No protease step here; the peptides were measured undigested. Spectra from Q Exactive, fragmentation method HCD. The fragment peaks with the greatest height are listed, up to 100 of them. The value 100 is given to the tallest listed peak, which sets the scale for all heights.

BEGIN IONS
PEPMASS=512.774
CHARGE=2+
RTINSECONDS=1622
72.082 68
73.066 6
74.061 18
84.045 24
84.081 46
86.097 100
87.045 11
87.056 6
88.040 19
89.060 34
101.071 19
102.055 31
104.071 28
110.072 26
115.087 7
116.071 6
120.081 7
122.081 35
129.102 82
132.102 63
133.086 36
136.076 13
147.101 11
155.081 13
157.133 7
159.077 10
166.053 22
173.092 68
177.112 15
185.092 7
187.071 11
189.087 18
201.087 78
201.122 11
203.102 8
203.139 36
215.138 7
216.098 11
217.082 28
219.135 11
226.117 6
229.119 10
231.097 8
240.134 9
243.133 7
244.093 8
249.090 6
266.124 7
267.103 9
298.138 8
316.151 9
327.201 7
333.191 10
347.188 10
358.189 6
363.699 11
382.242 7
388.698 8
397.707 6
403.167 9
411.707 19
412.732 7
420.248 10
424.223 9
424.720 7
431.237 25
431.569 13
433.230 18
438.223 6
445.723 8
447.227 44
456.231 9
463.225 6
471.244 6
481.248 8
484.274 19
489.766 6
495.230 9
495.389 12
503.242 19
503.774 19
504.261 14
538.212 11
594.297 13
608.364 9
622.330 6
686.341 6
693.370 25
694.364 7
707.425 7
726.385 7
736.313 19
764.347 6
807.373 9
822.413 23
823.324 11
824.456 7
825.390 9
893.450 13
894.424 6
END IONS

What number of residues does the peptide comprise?
Length: 9 residues.

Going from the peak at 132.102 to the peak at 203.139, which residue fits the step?
gap=71.037; residue=alanine (A); residue mass=71.037

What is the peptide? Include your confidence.
1. AEKHQVEAL - probable, 90%

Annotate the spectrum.
86.097 → immonium L/I
201.087 → b2
72.082 → immonium V
173.092 → a2
132.102 → y1
84.081 → immonium K-NH3
447.227 → b8^2+
203.139 → y2
102.055 → immonium E
110.072 → immonium H
693.370 → b6
84.045 → immonium E-H2O
822.413 → b7
411.707 → b7^2+
101.071 → immonium Q
503.774 → p-H2O^2+
504.261 → p-NH3^2+
893.450 → b8
594.297 → b5
347.188 → b6^2+
824.456 → y7
412.732 → y7^2+
438.223 → b8-H2O^2+

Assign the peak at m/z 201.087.
m/z 201.087, ion b2, the first 2 residues (AE), charge 1+.

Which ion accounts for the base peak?
The peak at m/z 86.097 is immonium L/I: the immonium ion of leucine or isoleucine.

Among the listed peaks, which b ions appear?
b2, b5, b6, b7 and b8.

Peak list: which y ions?
y1, y2 and y7.